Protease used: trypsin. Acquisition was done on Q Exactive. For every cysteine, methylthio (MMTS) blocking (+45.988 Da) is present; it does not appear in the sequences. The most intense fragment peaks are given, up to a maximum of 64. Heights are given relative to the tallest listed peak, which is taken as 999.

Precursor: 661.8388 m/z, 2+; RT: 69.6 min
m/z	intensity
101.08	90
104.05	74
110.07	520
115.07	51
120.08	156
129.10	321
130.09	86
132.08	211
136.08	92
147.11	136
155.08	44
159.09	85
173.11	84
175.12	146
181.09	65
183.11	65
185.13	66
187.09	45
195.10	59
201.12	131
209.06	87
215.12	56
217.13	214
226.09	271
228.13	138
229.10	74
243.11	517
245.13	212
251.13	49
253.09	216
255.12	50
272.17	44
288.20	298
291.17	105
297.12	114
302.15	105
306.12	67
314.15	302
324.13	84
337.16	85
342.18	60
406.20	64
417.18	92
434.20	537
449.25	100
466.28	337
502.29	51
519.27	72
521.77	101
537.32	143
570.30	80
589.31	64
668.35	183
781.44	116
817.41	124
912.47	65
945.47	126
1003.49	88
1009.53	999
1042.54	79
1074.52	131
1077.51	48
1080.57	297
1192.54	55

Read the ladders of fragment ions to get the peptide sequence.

The precursor m/z of 661.8388 at charge 2+ translates to a neutral mass of 1321.663 Da.

The y series goes from the C-terminus, and its starting value is water plus a proton (19.018):
y1 175.12: +156.10 = R
y2 272.17: +97.05 = P
y4 466.28: +194.11 = tentatively P + P
y5 537.32: +71.04 = A
y6 668.35: +131.03 = M
y7 781.44: +113.09 = L/I
y8 912.47: +131.03 = M
y9 1009.53: +97.06 = P
y10 1080.57: +71.04 = A
How far from the last y ion to MH+? 242.10 = maybe N + Q; order not shown

b series (read from the N-terminus; start 1.007, a proton):
b2 243.11: +242.10 = maybe N + Q; order not shown
b3 314.15: +71.04 = A

The steps fix {242.10}APMLMA{194.11}PR, where a mass stands for residues that they leave open. L stands for leucine or isoleucine, which have the same mass.

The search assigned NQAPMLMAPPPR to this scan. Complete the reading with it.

242.10 = NQ (calculated 242.102)
194.11 = PP (calculated 194.106)
Whole peptide: calculated 1321.663 Da, measured 1321.663.

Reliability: very high, 99%
Ion assignments:
104.05	immonium M
175.12	y1
243.11	b2
272.17	y2
297.12	b3-NH3
314.15	b3
449.25	y4-NH3
466.28	y4
537.32	y5
668.35	y6
781.44	y7
912.47	y8
1009.53	y9
1080.57	y10